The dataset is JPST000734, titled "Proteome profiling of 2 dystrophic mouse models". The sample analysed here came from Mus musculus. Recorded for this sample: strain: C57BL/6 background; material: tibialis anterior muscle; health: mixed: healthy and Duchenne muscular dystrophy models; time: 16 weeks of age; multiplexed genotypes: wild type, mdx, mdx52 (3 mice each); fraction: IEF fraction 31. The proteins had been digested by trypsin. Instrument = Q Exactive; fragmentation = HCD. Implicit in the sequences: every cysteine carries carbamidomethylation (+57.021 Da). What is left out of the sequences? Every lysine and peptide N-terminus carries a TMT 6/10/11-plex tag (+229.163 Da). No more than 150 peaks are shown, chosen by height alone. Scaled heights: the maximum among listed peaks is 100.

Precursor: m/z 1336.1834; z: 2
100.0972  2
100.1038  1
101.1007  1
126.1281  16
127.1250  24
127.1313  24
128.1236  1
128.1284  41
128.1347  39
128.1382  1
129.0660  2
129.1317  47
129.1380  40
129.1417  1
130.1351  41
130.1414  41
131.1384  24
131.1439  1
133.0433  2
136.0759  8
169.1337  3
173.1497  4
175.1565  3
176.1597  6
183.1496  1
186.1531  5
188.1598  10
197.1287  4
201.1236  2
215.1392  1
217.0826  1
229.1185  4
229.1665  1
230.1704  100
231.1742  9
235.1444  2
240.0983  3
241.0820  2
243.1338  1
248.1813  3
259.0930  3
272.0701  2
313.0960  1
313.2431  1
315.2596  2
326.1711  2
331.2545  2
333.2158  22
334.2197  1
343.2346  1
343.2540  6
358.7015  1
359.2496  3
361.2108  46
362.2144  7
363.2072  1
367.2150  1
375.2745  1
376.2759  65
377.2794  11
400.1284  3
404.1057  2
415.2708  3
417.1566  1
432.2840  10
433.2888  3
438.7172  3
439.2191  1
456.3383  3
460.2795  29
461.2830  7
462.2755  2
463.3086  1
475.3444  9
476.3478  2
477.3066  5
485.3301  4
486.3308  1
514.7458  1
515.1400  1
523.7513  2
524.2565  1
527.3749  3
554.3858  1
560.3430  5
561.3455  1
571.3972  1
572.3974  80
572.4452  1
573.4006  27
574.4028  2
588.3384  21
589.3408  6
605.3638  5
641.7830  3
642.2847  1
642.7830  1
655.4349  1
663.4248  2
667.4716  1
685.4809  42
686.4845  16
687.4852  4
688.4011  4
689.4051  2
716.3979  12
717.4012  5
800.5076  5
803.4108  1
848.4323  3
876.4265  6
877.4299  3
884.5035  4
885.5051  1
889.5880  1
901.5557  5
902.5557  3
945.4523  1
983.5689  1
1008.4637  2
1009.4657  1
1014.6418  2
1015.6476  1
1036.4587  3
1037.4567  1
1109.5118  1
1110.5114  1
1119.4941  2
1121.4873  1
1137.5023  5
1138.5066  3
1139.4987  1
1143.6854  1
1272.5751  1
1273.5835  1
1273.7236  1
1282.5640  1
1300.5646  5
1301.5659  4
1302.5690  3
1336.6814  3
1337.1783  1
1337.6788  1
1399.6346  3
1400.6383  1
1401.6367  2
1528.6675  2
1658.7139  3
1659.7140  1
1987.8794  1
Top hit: MVQQCCTYVEEITDLPVK
ID confidence: secure, 99%
Formula: C110[13C]8H193N25[15N]2O36S3
Monoisotopic mass: 2670.3473 Da
Matched intensity: 88%
Bond coverage: 17 of 17
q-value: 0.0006
Protein: 26S proteasome non-ATPase regulatory subunit 12 (Psmd12, Q9D8W5)
Location: 104-121
Taxon: Mus musculus
Precursor neutral mass: 2670.352 Da
Ions assigned:
126.1281,reporter ion
127.1250,reporter ion
127.1313,reporter ion
128.1236,reporter ion
128.1284,reporter ion
128.1347,reporter ion
128.1382,reporter ion
129.1317,reporter ion
129.1380,reporter ion
129.1417,reporter ion
130.1351,reporter ion
130.1414,reporter ion
131.1384,reporter ion
131.1439,reporter ion
133.0433,Imm-C(cam)
136.0759,Imm-Y
169.1337,internal PV-CO
197.1287,internal PV
201.1236,internal VE-CO
215.1392,internal IT
217.0826,internal TD
229.1185,internal VE
230.1704,whole tag
231.1742,whole tag iso1
241.0820,internal EE-H2O
243.1338,internal EI
259.0930,internal EE
326.1711,internal DLP
333.2158,a1
334.2197,a1 iso1
359.2496,y1-NH3
361.2108,b1
362.2144,b1 iso1
376.2759,y1
377.2794,y1 iso1
417.1566,internal QQC
432.2840,a2
433.2888,a2 iso1
460.2795,b2
461.2830,b2 iso1
475.3444,y2
476.3478,y2 iso1
554.3858,y3-H2O
560.3430,a3
561.3455,a3 iso1
572.3974,y3
573.4006,y3 iso1
574.4028,y3 iso2
588.3384,b3
589.3408,b3 iso1
667.4716,y4-H2O
685.4809,y4
686.4845,y4 iso1
687.4852,y4 iso2
688.4011,a4
689.4051,a4 iso1
716.3979,b4
717.4012,b4 iso1
800.5076,y5
848.4323,a5
876.4265,b5
877.4299,b5 iso1
901.5557,y6
902.5557,y6 iso1
1008.4637,a6
1009.4657,a6 iso1
1014.6418,y7
1015.6476,y7 iso1
1036.4587,b6
1037.4567,b6 iso1
1109.5118,a7
1110.5114,a7 iso1
1119.4941,b7-H2O
1137.5023,b7
1138.5066,b7 iso1
1143.6854,y8
1272.5751,a8
1273.5835,a8 iso1
1282.5640,b8-H2O
1300.5646,b8
1301.5659,b8 iso1
1302.5690,b8 iso2
1399.6346,b9
1400.6383,b9 iso1
1528.6675,b10